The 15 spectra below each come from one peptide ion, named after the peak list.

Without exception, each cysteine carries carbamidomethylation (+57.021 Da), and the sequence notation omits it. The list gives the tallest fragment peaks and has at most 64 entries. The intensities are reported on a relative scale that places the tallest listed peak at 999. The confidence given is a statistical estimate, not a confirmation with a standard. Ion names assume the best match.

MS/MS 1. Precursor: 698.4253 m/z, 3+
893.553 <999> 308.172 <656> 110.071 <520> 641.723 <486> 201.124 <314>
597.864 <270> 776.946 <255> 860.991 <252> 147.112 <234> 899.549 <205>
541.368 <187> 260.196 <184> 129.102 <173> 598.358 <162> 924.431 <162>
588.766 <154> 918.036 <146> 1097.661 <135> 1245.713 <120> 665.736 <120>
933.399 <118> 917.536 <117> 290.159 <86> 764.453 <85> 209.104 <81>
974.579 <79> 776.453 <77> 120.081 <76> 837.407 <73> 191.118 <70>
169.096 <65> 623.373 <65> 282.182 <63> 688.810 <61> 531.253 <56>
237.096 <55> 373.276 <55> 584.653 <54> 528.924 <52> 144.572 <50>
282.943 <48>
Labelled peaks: 147.112 y1; 260.196 y2; 373.276 y3; 541.368 y5; 1097.661 y11; 597.864 y12(2+); 893.553 y17(2+); 641.723 y18(3+); 308.172 b3; 899.549 b8; 776.946 b15(2+); 860.991 b17(2+); 917.536 b18(2+); 129.102 y1-H2O; 290.159 b3-H2O; 169.096 int(PA); 201.124 int(SI); 209.104 int(AH); 282.182 int(IPA); 110.071 imm. H; 918.036 b18(2+)+i
Match: VAHPIRPKPPSATSIPAILK (90%)
Molecular formula: C97H165N27O24
Monoisotopic mass: 2092.2521 Da
Precursor mass error: +1.0 ppm
Explained intensity: 76%
Protein's organism: Homo sapiens

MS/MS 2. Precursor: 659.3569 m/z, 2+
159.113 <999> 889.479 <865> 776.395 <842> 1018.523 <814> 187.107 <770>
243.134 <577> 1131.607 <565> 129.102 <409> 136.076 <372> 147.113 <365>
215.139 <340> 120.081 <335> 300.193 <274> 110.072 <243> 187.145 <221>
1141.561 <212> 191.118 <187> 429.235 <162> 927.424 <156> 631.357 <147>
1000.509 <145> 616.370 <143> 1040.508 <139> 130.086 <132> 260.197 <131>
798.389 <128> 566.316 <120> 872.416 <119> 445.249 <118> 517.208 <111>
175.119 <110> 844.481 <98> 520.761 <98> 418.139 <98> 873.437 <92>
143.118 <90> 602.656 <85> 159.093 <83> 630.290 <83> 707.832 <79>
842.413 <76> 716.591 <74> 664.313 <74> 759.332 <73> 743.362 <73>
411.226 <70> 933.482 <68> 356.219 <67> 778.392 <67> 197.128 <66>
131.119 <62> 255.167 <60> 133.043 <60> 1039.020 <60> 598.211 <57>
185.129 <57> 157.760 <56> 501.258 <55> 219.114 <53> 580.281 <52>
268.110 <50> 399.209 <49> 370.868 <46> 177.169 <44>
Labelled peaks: 147.113 y1; 260.197 y2; 616.370 y5; 776.395 y6; 889.479 y7; 445.249 y7(2+); 1018.523 y8; 1131.607 y9; 566.316 y9(2+); 187.107 b2; 300.193 b3; 429.235 b4; 129.102 y1-H2O; 130.086 y1-NH3; 1000.509 y8-H2O; 501.258 y8-NH3(2+); 411.226 b4-H2O; 1040.508 b9-H2O; 159.113 a2; 215.139 int(IE-CO); 243.134 int(IE); 356.219 int(IEI); 418.139 int(CQE); 517.208 int(CQEV); 133.043 imm. C(cam)
Match: SVIEICQEVIK (99%)
Molecular formula: C57H100N14O19S
Monoisotopic mass: 1316.7010 Da
Precursor mass error: -1.3 ppm
Explained intensity: 67%
Protein's organism: Homo sapiens

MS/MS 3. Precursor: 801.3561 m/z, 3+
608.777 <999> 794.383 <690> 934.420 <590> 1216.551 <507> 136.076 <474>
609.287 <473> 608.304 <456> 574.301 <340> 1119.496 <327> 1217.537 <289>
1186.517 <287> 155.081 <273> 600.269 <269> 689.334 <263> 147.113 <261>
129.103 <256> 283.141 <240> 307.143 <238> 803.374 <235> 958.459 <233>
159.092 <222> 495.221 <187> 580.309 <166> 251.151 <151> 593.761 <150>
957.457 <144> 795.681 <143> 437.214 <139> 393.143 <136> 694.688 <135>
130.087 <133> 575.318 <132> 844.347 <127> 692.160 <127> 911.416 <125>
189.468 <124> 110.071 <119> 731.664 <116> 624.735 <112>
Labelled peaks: 147.113 y1; 307.143 y2; 574.301 y5; 689.334 y6; 803.374 y7; 934.420 y8; 1119.496 y10; 1216.551 y11; 608.777 y11(2+); 251.151 b2; 495.221 b4; 608.304 b5; 794.383 b6; 957.457 b7; 1186.517 b9; 593.761 b9(2+); 129.103 y1-H2O; 130.087 y1-NH3; 600.269 y11-NH3(2+); 580.309 a5; 795.681 p-NH3(3+); 155.081 int(PG); 283.141 int(PGQ); 393.143 int(YND); 110.071 imm. H; 136.076 imm. Y; 159.092 imm. W
Match: LHDELWYNDPGQMNDGPLCK (99%)
Molecular formula: C104H152N28O34S2
Monoisotopic mass: 2401.0467 Da
Precursor mass error: -0.1 ppm
Explained intensity: 79%
Protein's organism: Homo sapiens

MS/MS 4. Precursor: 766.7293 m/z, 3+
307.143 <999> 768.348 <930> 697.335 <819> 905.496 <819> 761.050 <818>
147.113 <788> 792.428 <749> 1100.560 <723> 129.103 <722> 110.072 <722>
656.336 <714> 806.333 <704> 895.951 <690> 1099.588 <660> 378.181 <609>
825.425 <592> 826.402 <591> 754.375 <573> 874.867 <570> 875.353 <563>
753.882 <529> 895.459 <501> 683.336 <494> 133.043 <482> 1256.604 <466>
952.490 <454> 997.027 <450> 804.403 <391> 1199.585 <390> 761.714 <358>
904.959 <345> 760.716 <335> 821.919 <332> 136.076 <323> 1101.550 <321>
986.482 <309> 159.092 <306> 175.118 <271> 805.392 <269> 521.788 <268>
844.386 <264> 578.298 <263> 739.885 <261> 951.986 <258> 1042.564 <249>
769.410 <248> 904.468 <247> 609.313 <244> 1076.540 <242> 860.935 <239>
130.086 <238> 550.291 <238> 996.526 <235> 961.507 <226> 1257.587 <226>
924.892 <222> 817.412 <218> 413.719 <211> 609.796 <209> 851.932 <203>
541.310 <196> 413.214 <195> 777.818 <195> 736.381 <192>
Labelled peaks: 147.113 y1; 307.143 y2; 378.181 y3; 578.298 y5; 792.428 y7; 905.496 y8; 1042.564 y9; 521.788 y9(2+); 1099.588 y10; 550.291 y10(2+); 821.919 y15(2+); 541.310 b5; 656.336 b6; 769.410 b7; 413.719 b8(2+); 986.482 b9; 1199.585 b11; 1256.604 b12; 697.335 b13(2+); 753.882 b14(2+); 804.403 b15(2+); 860.935 b16(2+); 904.468 b17(2+); 996.526 b19(2+); 1076.540 b20(2+); 129.103 y1-H2O; 130.086 y1-NH3; 851.932 b16-H2O(2+); 895.459 b17-H2O(2+); 895.951 b17-NH3(2+); 951.986 b18-H2O(2+); 952.490 b18-NH3(2+); 760.716 p-H2O(3+); 761.050 p-NH3(3+); 110.072 imm. H; 133.043 imm. C(cam); 997.027 b19(2+)+i
Match: GRDVLDLGCNVGHLTLSIACK (99%)
Molecular formula: C96H164N30O31S2
Monoisotopic mass: 2297.1620 Da
Precursor mass error: +1.8 ppm
Explained intensity: 62%
Protein's organism: Homo sapiens

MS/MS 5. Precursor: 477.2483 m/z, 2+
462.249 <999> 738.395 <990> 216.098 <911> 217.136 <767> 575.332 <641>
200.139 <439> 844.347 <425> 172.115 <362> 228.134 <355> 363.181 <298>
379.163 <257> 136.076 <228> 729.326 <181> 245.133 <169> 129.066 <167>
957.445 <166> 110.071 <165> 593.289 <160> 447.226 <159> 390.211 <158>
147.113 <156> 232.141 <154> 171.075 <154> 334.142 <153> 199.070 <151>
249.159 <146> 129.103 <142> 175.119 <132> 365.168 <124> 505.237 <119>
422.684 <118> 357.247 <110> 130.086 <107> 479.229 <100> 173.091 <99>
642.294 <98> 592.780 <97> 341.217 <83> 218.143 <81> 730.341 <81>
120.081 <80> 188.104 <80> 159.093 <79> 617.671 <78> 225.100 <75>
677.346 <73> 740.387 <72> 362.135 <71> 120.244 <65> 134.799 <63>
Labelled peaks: 175.119 y1; 232.141 y2; 363.181 y3; 462.249 y4; 575.332 y5; 738.395 y6; 216.098 b2; 379.163 b3; 199.070 b2-NH3; 362.135 b3-NH3; 188.104 a2; 136.076 imm. Y
Match: TNYLVMGR (99%)
Molecular formula: C41H68N12O12S
Monoisotopic mass: 952.4800 Da
Precursor mass error: +2.1 ppm
Explained intensity: 44%
Protein's organism: Homo sapiens

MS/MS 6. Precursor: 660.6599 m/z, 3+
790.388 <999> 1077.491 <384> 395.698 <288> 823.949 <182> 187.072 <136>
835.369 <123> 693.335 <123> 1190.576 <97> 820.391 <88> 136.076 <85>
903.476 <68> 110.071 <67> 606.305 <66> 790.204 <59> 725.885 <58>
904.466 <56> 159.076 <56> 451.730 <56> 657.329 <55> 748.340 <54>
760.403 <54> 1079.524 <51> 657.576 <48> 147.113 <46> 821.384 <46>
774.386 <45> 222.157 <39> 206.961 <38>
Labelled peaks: 606.305 y5; 693.335 y6; 790.388 y7; 395.698 y7(2+); 903.476 y8; 187.072 b2; 748.340 b8; 835.369 b9; 1077.491 b11; 1190.576 b12; 159.076 a2; 110.071 imm. H
Match: DAAPAHGQSIEIPSACISR (90%)
Molecular formula: C82H134N26O29S
Monoisotopic mass: 1978.9531 Da
Precursor mass error: +2.4 ppm
Explained intensity: 71%
Protein's organism: Homo sapiens

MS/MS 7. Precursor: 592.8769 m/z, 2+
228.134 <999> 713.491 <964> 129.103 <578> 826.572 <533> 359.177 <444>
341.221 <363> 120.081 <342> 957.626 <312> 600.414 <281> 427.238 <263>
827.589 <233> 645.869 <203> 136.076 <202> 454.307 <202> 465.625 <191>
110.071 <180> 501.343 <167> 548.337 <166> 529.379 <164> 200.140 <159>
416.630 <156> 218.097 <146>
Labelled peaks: 501.343 y4; 600.414 y5; 713.491 y6; 826.572 y7; 957.626 y8; 228.134 b2; 359.177 b3; 129.103 y1-H2O; 200.140 a2; 341.221 int(LVQ); 454.307 int(ILVQ)
Match: LNMILVQILK (99%)
Molecular formula: C55H101N13O13S
Monoisotopic mass: 1183.7363 Da
Precursor mass error: +2.5 ppm
Explained intensity: 69%
Protein's organism: Homo sapiens

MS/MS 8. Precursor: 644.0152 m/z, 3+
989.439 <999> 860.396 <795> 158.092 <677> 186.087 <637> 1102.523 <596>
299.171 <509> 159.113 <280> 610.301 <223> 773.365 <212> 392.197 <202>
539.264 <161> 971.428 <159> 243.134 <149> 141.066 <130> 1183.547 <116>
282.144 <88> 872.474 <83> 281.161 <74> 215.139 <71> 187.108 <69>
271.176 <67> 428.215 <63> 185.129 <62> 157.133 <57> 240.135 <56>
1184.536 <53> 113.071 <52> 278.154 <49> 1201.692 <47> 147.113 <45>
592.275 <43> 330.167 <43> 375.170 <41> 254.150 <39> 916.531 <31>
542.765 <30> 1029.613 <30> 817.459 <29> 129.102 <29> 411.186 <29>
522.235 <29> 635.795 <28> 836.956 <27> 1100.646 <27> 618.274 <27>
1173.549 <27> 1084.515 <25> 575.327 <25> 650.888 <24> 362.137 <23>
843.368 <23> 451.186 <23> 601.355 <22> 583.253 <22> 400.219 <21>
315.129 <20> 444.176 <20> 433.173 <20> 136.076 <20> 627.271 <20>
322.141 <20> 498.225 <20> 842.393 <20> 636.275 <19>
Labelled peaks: 147.113 y1; 575.327 y5; 817.459 y7; 916.531 y8; 1029.613 y9; 1100.646 y10; 1201.692 y11; 601.355 y11(2+); 650.888 y12(2+); 836.956 y15(2+); 872.474 y16(2+); 187.108 b2; 129.102 y1-H2O; 240.135 b3-H2O; 159.113 a2
Match: SVADEQVTAIVNKPLMSK (90%)
Molecular formula: C83H144N22O28S
Monoisotopic mass: 1929.0241 Da
Precursor mass error: -0.2 ppm
Explained intensity: 11%
Protein's organism: Homo sapiens

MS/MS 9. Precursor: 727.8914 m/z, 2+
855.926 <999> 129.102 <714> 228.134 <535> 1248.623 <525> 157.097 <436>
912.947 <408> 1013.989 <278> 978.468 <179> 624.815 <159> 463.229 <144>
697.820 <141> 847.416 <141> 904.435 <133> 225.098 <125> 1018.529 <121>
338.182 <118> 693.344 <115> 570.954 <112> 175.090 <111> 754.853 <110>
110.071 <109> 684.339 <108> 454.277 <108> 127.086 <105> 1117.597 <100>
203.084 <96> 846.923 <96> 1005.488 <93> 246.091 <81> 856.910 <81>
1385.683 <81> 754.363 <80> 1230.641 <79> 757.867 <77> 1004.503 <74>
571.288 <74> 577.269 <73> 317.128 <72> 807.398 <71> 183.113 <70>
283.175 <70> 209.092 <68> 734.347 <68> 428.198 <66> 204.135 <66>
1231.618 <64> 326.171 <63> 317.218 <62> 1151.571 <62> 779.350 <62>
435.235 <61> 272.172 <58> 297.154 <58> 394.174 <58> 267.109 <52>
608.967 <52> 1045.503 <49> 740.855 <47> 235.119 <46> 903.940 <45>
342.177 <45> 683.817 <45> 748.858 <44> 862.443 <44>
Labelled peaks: 734.347 y6; 862.443 y7; 1018.529 y9; 1117.597 y10; 225.098 b2; 338.182 b3; 110.071 imm. H
Match: SHLVGVKPFEADR (85%)
Molecular formula: C65H103N19O19
Monoisotopic mass: 1453.7678 Da
Precursor mass error: +0.3 ppm
Explained intensity: 8%
Protein's organism: Homo sapiens

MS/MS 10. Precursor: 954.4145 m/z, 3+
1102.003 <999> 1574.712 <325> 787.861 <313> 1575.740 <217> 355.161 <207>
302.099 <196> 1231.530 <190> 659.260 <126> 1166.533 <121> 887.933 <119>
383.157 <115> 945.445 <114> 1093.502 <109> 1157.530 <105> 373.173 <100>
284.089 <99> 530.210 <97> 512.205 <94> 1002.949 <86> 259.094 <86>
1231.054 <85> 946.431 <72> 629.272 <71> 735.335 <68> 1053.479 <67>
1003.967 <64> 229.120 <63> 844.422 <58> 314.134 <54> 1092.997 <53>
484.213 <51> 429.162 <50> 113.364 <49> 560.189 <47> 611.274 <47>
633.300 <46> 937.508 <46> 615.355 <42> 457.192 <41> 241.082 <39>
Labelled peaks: 633.300 y5; 1574.712 y15; 787.861 y15(2+); 844.422 y16(2+); 887.933 y17(2+); 945.445 y18(2+); 1002.949 y19(2+); 1053.479 y20(2+); 1102.003 y21(2+); 1166.533 y22(2+); 1231.054 y23(2+); 302.099 b3; 530.210 b5; 659.260 b6; 629.272 y12-H2O(2+); 1092.997 y21-H2O(2+); 1093.502 y21-NH3(2+); 1157.530 y22-H2O(2+); 284.089 b3-H2O; 383.157 b4-H2O; 512.205 b5-H2O; 229.120 int(VE); 241.082 int(EE-H2O); 259.094 int(EE)
Match: EGDVEEPTDDSLPTTGDAGGREPMEEK (90%)
Molecular formula: C115H181N31O52S
Monoisotopic mass: 2860.2193 Da
Precursor mass error: +0.8 ppm
Explained intensity: 73%
Protein's organism: Homo sapiens

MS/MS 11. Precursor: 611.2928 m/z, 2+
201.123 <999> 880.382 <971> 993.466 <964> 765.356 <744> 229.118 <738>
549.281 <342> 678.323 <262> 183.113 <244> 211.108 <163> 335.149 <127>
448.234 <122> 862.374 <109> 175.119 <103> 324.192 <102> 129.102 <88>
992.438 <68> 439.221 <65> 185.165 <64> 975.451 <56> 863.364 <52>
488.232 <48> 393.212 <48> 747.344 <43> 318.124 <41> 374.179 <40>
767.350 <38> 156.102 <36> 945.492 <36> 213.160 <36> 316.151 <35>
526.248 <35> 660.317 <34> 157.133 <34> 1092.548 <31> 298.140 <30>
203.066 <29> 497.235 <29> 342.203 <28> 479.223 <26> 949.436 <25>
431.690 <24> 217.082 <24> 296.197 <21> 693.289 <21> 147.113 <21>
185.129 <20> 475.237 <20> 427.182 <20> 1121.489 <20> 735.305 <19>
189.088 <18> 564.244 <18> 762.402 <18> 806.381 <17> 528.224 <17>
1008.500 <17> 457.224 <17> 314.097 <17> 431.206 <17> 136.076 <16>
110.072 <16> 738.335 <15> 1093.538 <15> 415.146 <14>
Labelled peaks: 175.119 y1; 335.149 y2; 448.234 y3; 549.281 y4; 678.323 y5; 765.356 y6; 880.382 y7; 993.466 y8; 497.235 y8(2+); 229.118 b2; 342.203 b3; 457.224 b4; 318.124 y2-NH3; 431.206 y3-NH3; 660.317 y5-H2O; 747.344 y6-H2O; 374.179 y6-H2O(2+); 862.374 y7-H2O; 431.690 y7-H2O(2+); 975.451 y8-H2O; 488.232 y8-H2O(2+); 211.108 b2-H2O; 324.192 b3-H2O; 439.221 b4-H2O; 526.248 b5-H2O; 201.123 a2; 185.165 int(VL-CO); 189.088 int(SE-CO); 203.066 int(DS); 213.160 int(VL); 217.082 int(SE); 298.140 int(LDS-H2O); 316.151 int(LDS)
Match: EVLDSETLCR (99%)
Molecular formula: C49H84N14O20S
Monoisotopic mass: 1220.5707 Da
Precursor mass error: +0.3 ppm
Explained intensity: 86%
Protein's organism: Homo sapiens

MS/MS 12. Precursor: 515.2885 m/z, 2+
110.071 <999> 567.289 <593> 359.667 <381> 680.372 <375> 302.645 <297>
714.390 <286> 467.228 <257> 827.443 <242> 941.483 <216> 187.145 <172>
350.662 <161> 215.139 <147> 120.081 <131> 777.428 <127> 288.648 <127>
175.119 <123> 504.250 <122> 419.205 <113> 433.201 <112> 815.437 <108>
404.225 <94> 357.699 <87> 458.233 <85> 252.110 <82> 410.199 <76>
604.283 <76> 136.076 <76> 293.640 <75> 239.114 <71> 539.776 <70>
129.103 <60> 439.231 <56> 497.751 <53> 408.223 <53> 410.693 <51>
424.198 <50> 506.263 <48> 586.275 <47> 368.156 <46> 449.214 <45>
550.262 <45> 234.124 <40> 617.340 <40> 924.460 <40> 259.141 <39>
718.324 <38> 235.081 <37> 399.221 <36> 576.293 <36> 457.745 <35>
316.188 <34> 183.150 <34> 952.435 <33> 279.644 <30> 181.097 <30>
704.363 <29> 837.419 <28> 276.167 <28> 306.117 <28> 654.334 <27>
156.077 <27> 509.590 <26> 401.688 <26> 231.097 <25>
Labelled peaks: 175.119 y1; 504.250 y5; 617.340 y6; 714.390 y7; 357.699 y7(2+); 815.437 y8; 408.223 y8(2+); 215.139 b2; 316.188 b3; 399.221 y8-H2O(2+); 187.145 a2
Match: TLTPISGGQR (99%)
Molecular formula: C43H76N14O15
Monoisotopic mass: 1028.5615 Da
Precursor mass error: +1.0 ppm
Explained intensity: 17%
Protein's organism: Homo sapiens

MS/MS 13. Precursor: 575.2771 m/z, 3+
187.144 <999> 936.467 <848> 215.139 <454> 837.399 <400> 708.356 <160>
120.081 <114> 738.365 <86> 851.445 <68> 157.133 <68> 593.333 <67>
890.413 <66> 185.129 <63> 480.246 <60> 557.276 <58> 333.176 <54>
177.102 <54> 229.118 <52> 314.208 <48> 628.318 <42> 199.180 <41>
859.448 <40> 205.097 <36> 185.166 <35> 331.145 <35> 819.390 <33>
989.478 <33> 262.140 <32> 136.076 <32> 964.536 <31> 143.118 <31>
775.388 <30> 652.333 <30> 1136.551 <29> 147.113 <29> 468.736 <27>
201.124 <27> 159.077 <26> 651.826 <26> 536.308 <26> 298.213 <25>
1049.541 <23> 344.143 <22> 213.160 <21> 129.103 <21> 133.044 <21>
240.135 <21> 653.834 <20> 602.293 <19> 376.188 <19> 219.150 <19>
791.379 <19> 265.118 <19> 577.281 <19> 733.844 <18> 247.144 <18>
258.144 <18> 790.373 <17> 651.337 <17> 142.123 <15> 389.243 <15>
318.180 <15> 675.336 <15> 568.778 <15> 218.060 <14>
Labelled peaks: 557.276 y5; 628.318 y6; 775.388 y7; 890.413 y8; 989.478 y9; 1136.551 y10; 568.778 y10(2+); 653.834 y12(2+); 733.844 y13(2+); 159.077 b2; 258.144 b3; 240.135 b3-H2O; 120.081 imm. F; 133.044 imm. C(cam)
Match: ASVCGIFVDFASASHR (90%)
Molecular formula: C75H114N22O23S
Monoisotopic mass: 1722.8148 Da
Precursor mass error: -3.1 ppm
Explained intensity: 11%
Protein's organism: Homo sapiens

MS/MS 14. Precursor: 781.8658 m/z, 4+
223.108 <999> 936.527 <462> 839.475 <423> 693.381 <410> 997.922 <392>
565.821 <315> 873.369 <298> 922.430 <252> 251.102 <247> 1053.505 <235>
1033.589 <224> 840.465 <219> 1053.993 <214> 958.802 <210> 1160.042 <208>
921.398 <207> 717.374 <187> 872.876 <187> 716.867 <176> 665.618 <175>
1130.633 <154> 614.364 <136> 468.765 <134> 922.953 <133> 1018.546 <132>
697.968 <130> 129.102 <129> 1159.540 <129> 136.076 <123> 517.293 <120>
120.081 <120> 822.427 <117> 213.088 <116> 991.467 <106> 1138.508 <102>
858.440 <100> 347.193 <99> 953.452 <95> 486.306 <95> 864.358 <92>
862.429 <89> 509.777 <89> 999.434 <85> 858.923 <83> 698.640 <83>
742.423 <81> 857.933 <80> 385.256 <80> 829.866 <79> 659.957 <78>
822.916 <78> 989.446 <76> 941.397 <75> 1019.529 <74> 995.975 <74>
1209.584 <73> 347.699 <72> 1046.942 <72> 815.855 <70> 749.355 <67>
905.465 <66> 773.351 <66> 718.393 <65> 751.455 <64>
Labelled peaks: 385.256 y3; 486.306 y4; 614.364 y5; 742.423 y6; 839.475 y7; 936.527 y8; 468.765 y8(2+); 1033.589 y9; 517.293 y9(2+); 1130.633 y10; 565.821 y10(2+); 958.802 y24(3+); 251.102 b2; 997.922 b16(2+); 665.618 b16(3+); 697.968 b17(3+); 223.108 a2; 136.076 imm. Y
Match: SYSGIEYHLYHYDHDNPPPPQQTPLR (90%)
Molecular formula: C142H198N38O43
Monoisotopic mass: 3123.4475 Da
Precursor mass error: -4.3 ppm
Explained intensity: 44%
Protein's organism: Homo sapiens

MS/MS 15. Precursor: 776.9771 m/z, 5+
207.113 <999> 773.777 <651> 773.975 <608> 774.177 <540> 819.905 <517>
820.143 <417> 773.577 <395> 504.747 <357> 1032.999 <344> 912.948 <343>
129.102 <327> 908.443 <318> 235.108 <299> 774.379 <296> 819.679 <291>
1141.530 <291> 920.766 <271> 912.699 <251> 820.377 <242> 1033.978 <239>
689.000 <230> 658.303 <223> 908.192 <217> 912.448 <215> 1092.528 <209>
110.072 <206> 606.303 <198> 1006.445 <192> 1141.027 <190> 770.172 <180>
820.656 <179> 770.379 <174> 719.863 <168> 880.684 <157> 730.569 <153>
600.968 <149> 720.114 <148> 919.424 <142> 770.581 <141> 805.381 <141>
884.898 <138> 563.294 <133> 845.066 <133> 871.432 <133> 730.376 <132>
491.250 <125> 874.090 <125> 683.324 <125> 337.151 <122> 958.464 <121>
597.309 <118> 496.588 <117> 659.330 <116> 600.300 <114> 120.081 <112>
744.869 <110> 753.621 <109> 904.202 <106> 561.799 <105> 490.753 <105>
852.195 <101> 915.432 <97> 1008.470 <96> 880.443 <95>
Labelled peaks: 658.303 y6; 805.381 y7; 919.424 y8; 1006.445 y9; 884.898 y16(2+); 1032.999 y19(2+); 689.000 y19(3+); 1141.027 y21(2+); 920.766 y26(3+); 958.464 y27(3+); 1092.528 y31(3+); 235.108 b2; 871.432 b8; 1008.470 b9; 504.747 b9(2+); 496.588 b14(3+); 563.294 b16(3+); 606.303 b17(3+); 129.102 y1-H2O; 207.113 a2; 773.577 p-NH3(5+); 110.072 imm. H; 120.081 imm. F; 773.777 p-NH3(5+)+i; 773.975 p-NH3(5+)+2i; 774.177 p-NH3(5+)+3i; 1141.530 y21(2+)+i
Match: SFENKPPAHIAASHLSEPAKPAHSQNQSNFSSYSSK (90%)
Molecular formula: C169H254N50O56
Monoisotopic mass: 3879.8565 Da
Precursor mass error: -1.9 ppm
Explained intensity: 53%
Protein's organism: Homo sapiens

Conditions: The sample was prepared from Homo sapiens. The study asks how the deubiquitinase JOSD2 promotes non-small cell lung cancer growth, and it identifies LKB1 as a substrate whose kinase activity JOSD2 suppresses. Sample details: material: cell lysate affinity pull-down. Digestion protease: trypsin. Acquisition details: instrument Q Exactive Plus, fragmentation HCD.